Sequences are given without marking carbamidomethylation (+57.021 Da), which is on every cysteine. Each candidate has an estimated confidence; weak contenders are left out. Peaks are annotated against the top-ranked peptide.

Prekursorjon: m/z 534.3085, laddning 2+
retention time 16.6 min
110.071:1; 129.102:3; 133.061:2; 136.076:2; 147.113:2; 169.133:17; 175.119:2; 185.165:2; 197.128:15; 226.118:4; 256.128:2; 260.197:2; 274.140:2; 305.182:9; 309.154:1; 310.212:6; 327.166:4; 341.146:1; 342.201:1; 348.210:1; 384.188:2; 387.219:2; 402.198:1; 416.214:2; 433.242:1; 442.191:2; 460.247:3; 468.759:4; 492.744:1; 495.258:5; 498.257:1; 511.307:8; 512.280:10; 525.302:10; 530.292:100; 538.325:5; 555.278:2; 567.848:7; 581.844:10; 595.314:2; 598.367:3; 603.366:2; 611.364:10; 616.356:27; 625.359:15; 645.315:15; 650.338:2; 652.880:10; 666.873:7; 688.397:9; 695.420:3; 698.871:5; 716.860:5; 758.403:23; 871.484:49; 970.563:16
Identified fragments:
| m/z | ion |
|---|---|
| 147.11 | y1 +K |
| 305.18 | y3 +TG |
| 433.24 | y4 +Q |
| 530.29 | y5 +P |
| 645.32 | y6 +D |
| 758.40 | y7 +L |
| 871.48 | y8 +I |
| 970.56 | y9 +V |
| 197.13 | b2 +PV |
| 310.21 | b3 +I |
| 538.33 | b5 +LD |
| 129.10 | y1-18 |
| 416.21 | y4-17 |
| 512.28 | y5-18 |
| 169.13 | a2 |
| 525.30 | p-18^2 |
| 226.12 | internal-PQ |
| 309.15 | internal-PQT-18 |
| 327.17 | internal-PQT |
| 341.15 | internal-DPQ |
| 342.20 | internal-ILD |
| 384.19 | internal-PQTG |
| 442.19 | internal-DPQT |
Suggested sequence: PVILDPQTGK
Assignment confidence: very strong, 99%
Other contenders: none found
Formula: C48H82N12O15 | Calculated monoisotopic mass: 1066.6023 Da | Error: +0.2 ppm | From protein: acetate--CoA ligase (A6XGS5) | Precursor neutral mass: 1066.602 Da

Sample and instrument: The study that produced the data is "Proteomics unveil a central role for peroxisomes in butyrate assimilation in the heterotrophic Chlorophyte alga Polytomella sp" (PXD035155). The sample originates from Polytomella sp. SAG 198.80. Total cell proteins stacked in 12% SDS-PAGE, in-gel trypsin digestion; nanoLC-MS/MS on Ultimate 3000 RSLCnano with C18 column (80 min gradient) and Q Exactive HF; label-free MS1 quantification. Sample conditions: strain: SAG 198.80; material: cells; medium: HBP medium with butyrate (1 gC/L); time: exponential growth phase. Digestion of the proteins employed trypsin. The instrument in this experiment was Q Exactive HF.